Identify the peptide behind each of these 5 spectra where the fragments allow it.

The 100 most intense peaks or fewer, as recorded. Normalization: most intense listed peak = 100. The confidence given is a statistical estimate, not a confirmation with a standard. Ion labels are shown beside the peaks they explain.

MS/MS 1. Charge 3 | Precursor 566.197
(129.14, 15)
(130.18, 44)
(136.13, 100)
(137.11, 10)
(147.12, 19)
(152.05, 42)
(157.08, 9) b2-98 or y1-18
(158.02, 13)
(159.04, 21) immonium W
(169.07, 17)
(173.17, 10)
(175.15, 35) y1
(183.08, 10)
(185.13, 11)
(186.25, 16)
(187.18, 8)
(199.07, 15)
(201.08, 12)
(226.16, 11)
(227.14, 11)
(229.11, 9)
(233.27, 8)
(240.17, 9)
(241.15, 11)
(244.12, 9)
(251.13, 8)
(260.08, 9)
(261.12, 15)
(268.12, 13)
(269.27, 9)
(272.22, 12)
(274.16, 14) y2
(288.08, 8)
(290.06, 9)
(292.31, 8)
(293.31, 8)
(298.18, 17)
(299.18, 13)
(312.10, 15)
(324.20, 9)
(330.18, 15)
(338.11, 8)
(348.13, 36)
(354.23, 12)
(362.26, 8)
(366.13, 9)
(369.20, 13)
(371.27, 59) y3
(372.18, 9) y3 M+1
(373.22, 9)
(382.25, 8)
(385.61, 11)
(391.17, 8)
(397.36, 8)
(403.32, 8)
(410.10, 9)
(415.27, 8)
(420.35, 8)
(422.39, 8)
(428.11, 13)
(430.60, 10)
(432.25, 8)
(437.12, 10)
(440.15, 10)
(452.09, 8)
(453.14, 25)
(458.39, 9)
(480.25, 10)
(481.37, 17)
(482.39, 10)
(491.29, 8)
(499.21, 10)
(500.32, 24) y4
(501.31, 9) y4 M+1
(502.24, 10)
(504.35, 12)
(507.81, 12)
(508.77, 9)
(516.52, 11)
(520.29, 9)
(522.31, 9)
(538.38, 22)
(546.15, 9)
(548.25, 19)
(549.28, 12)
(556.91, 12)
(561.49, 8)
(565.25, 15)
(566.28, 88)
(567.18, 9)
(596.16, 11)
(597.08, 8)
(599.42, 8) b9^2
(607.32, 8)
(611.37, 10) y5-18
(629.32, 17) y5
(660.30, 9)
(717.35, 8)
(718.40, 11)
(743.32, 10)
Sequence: SS[Phospho]DWSS[Phospho]EEEEPVR, toss-up, 40% / SS[Phospho]DWS[Phospho]SEEEEPVR, long shot, 30% / S[Phospho]SDWSS[Phospho]EEEEPVR, long shot, 15% / S[Phospho]SDWS[Phospho]SEEEEPVR, long shot, 10%
Positional isomers that this scan does not fully resolve.

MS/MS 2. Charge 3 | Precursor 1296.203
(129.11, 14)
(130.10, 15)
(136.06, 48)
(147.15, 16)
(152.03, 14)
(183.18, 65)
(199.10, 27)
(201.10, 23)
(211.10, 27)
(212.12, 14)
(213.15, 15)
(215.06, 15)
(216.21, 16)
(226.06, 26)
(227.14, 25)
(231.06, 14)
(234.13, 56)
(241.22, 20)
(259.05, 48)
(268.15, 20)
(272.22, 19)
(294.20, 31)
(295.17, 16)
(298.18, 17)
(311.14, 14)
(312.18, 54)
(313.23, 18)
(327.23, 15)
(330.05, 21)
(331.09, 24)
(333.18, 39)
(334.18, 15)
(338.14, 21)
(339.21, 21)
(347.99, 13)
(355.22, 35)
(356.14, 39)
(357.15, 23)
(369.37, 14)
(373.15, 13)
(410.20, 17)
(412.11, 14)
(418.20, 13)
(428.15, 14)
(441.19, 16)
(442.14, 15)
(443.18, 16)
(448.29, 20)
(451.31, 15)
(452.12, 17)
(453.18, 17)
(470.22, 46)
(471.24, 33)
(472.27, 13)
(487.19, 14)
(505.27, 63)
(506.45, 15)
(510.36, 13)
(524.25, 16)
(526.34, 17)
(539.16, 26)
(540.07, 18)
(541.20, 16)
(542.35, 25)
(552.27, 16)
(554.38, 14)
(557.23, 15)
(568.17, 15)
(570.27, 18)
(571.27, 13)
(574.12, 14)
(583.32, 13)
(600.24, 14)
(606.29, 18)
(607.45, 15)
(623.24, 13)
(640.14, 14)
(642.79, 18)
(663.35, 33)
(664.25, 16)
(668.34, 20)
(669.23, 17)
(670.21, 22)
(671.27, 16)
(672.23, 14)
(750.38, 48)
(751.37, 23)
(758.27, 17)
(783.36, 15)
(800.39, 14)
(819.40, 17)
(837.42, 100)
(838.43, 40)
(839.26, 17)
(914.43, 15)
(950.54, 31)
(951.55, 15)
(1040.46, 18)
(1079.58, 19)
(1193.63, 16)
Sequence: no confident match

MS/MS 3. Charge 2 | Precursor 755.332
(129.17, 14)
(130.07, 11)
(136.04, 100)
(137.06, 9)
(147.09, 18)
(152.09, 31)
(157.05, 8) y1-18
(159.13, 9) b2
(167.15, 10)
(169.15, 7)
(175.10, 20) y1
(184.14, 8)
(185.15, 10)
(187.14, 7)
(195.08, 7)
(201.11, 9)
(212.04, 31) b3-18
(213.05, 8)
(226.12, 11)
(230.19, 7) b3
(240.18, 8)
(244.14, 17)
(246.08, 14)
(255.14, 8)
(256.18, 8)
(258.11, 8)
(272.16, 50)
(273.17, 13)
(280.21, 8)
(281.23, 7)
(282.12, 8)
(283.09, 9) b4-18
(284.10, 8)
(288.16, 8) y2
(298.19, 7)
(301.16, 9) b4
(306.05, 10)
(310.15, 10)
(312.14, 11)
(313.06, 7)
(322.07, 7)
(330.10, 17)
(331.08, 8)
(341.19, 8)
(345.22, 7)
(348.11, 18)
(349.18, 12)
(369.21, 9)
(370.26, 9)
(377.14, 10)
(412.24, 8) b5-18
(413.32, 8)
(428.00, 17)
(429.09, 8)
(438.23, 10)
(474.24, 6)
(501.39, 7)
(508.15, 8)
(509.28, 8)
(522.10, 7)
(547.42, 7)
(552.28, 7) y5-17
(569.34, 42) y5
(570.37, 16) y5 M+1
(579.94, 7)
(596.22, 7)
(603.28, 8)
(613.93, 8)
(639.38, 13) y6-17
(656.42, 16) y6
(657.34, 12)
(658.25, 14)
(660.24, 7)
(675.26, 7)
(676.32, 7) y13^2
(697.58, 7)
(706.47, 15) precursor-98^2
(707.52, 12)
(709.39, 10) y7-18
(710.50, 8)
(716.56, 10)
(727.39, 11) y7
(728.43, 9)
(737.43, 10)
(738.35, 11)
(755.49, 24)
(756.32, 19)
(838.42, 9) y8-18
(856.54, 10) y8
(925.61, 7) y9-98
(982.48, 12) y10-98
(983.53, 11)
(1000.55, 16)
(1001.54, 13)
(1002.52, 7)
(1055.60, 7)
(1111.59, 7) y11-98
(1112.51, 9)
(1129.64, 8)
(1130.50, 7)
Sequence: ASAAEGS[Phospho]EASPPSLR, very likely, 85% / AS[Phospho]AAEGSEASPPSLR, long shot, 10%
Positional isomers that this scan does not fully resolve.
Mods: phosphorylation on S7
Order taken from the database: A1-S2, E5-S7, P11-S13

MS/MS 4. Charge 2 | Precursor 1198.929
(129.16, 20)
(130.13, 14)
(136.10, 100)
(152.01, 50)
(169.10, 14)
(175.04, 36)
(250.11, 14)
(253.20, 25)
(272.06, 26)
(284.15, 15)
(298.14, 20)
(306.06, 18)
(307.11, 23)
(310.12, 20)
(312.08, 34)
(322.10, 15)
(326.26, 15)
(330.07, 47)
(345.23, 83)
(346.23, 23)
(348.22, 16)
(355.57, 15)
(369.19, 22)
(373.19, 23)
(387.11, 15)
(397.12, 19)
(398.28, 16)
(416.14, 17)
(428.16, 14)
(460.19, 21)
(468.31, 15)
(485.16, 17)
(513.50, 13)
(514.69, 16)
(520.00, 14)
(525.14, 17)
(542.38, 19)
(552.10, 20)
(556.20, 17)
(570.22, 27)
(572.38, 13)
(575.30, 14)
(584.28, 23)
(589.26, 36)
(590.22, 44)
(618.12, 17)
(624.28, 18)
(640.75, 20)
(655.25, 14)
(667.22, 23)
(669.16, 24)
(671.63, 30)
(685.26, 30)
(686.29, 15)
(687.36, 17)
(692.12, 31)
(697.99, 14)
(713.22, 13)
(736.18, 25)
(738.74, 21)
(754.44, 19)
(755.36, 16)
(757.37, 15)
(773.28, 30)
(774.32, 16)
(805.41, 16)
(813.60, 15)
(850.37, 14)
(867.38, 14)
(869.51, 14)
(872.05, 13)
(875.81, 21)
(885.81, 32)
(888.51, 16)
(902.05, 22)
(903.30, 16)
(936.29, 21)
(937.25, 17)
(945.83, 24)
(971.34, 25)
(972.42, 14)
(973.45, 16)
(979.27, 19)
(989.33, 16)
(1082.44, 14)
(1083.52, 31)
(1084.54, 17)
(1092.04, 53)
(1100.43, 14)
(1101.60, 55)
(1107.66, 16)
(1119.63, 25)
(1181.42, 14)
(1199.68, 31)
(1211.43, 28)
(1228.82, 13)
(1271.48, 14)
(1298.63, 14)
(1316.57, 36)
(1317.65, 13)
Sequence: unknown

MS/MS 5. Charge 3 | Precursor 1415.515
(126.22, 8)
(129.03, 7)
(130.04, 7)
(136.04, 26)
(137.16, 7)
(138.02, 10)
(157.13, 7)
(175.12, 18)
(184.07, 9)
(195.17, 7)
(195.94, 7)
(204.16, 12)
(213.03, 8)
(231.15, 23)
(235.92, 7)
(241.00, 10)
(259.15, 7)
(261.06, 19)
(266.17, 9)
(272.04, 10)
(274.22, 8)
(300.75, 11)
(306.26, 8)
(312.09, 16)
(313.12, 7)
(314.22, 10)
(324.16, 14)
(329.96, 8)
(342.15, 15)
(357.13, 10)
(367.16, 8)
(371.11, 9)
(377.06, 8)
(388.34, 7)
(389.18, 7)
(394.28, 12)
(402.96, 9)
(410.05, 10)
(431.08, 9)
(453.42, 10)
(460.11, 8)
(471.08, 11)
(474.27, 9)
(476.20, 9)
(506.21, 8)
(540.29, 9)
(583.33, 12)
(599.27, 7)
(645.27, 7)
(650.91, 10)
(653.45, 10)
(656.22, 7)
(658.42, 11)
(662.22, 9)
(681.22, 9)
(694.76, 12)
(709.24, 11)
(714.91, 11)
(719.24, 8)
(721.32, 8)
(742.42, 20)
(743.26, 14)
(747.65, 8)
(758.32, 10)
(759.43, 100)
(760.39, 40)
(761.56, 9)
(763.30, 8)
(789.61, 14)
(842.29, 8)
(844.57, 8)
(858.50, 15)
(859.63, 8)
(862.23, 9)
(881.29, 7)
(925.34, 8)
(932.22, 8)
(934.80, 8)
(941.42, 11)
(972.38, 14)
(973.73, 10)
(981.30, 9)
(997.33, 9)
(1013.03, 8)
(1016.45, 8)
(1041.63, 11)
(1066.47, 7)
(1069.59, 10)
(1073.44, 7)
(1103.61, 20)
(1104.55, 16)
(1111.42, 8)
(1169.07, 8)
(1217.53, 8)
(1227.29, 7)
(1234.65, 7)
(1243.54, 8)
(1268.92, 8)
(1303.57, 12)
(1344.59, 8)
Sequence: unidentified

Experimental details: Material from Mus musculus was analysed. Acquisition instrument: Orbitrap Fusion Lumos. Fragment m/z values are accurate only to about 0.5.